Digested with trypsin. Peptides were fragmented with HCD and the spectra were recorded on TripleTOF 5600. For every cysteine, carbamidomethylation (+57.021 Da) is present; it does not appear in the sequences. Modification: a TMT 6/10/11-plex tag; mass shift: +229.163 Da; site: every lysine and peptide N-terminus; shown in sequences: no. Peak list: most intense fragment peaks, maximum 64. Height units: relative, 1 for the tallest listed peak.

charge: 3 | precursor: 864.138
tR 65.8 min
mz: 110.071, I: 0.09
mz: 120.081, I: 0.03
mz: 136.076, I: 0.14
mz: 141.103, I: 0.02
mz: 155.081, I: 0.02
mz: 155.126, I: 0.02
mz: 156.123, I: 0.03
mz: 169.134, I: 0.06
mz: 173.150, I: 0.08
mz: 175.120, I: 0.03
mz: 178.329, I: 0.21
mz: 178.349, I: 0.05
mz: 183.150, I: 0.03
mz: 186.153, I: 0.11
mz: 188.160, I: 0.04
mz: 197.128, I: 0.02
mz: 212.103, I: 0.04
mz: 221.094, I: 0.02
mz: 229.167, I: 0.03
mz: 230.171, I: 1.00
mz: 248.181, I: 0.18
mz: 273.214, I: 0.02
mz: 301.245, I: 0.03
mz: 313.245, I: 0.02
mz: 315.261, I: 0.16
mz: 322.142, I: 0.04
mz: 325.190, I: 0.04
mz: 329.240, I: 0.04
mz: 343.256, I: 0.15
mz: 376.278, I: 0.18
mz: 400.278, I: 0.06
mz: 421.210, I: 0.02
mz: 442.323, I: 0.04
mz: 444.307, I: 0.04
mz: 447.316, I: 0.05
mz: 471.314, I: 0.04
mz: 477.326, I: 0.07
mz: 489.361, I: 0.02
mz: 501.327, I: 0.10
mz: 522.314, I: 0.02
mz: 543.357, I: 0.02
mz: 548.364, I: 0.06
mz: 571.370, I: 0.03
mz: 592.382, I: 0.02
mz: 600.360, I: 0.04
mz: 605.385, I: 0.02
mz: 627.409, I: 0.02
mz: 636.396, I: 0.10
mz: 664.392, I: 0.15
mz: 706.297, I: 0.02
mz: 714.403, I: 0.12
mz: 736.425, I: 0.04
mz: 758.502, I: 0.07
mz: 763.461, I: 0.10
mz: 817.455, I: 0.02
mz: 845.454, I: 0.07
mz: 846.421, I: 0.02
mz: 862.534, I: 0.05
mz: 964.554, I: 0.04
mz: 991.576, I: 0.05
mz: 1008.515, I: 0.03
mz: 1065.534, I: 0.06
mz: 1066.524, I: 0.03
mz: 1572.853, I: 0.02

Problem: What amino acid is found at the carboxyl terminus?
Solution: Lysine (K).

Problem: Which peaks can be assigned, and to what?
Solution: Y immonium = 136.076 | cleaved tag = 230.171 | a1 = 301.245 | internal-PVQ = 325.190 | b1 = 329.240 | y1 = 376.278 | b2 = 400.278 | y2 = 447.316 | b3 = 471.314 | y3 = 548.364 | b4 = 600.360 | b5 = 714.403 | y5 = 758.502 | b7 = 1008.515 | b8 = 1065.534

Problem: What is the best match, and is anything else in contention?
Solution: VAAENMYGVGEPVQASPITAK [0.99]

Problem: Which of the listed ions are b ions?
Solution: b1, b2, b3, b4, b5, b7 and b8.